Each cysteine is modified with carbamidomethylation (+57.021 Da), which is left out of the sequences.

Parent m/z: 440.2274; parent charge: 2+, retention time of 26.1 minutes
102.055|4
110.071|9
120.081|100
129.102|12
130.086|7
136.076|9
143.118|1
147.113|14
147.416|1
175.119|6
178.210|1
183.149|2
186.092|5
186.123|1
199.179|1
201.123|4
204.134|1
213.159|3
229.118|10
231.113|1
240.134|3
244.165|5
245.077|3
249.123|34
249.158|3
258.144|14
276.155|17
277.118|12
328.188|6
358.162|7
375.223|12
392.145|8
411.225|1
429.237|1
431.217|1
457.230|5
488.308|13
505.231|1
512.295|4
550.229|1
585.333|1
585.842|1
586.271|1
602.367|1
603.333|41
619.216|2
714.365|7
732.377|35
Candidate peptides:
  FEDLVEK, confident, 99%
Modifications: none
Elemental formula: C40H62N8O14
Precursor mass error: +1.9 ppm
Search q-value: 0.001
Peptide ends: one end was not made by the enzyme
Residues the ladder does not order: none
Ions assigned: 147.113 y1 +K | 276.155 y2 +E | 375.223 y3 +V | 488.308 y4 +L | 603.333 y5 +D | 732.377 y6 +E | 277.118 b2 +FE | 392.145 b3 +D | 505.231 b4 +L | 129.102 y1-H2O | 130.086 y1-NH3 | 258.144 y2-H2O | 714.365 y6-H2O | 249.123 a2 | 431.217 precursor-H2O++ | 201.123 internal DL-CO | 213.159 internal LV | 229.118 internal DL | 245.077 internal ED | 328.188 internal DLV | 358.162 internal EDL | 457.230 internal EDLV | 102.055 imm. E | 120.081 imm. F

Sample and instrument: Synthetic tryptic peptide pools, 1 h LC gradient, Orbitrap Fusion Lumos, DDA with HCD, ion trap CID, ETD fragmentation methods. Sample details: run type: standard; material: synthetic tryptic peptide pool. Note that fragmentation was by HCD. No biological sample was used; the peptides were synthesised.